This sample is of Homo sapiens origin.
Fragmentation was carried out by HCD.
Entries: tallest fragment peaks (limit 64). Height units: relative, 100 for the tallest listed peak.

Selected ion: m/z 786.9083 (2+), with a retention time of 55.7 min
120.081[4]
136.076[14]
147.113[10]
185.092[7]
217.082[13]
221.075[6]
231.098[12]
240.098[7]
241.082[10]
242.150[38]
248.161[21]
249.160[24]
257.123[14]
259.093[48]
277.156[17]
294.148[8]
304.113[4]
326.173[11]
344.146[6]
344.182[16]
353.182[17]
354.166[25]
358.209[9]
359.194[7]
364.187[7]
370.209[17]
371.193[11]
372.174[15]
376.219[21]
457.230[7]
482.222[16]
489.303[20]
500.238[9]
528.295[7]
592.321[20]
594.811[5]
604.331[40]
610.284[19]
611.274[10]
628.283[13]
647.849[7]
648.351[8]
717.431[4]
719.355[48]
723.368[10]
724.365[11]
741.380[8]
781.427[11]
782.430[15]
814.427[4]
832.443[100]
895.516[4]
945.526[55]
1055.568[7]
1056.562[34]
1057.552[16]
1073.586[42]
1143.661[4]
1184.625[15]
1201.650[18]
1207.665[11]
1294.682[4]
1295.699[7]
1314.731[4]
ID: EELQQILDDIQTK
Reliability: near certain, 99%
Modifications: none | Chemical formula: C67H113N17O26 | Monoisotopic mass: 1571.8043 Da | Intensity explained: 77% | From protein: DNA-directed RNA polymerase II subunit RPB4 (POLR2D, O15514) | Protein's organism: Homo sapiens | Measured neutral mass: 1571.802 Da | Order not shown by the fragments: none
Annotation: y1 147.113 | y2 248.161 | y3 376.219 | y4 489.303 | y5 604.331 | y6 719.355 | y7 832.443 | y8 945.526 | y9 1073.586 | y10 1201.650 | y11 1314.731 | b2 259.093 | b3 372.174 | b4 500.238 | b6 741.380 | y3-H2O 358.209 | y3-NH3 359.194 | y7-H2O 814.427 | y9-H2O 1055.568 | y9-NH3 1056.562 | y9-H2O++ 528.295 | y10-NH3 1184.625 | y10-H2O++ 592.321 | b2-H2O 241.082 | b3-H2O 354.166 | b4-H2O 482.222 | b5-H2O 610.284 | b5-NH3 611.274 | b6-H2O 723.368 | a2 231.098 | a3 344.182 | internal-LQ 242.150 | internal-QQ 257.123 | internal-LDD 344.146 | internal-ELQ-H2O 353.182 | internal-LQQ 370.209 | internal-ELQ 371.193 | internal-ILDD 457.230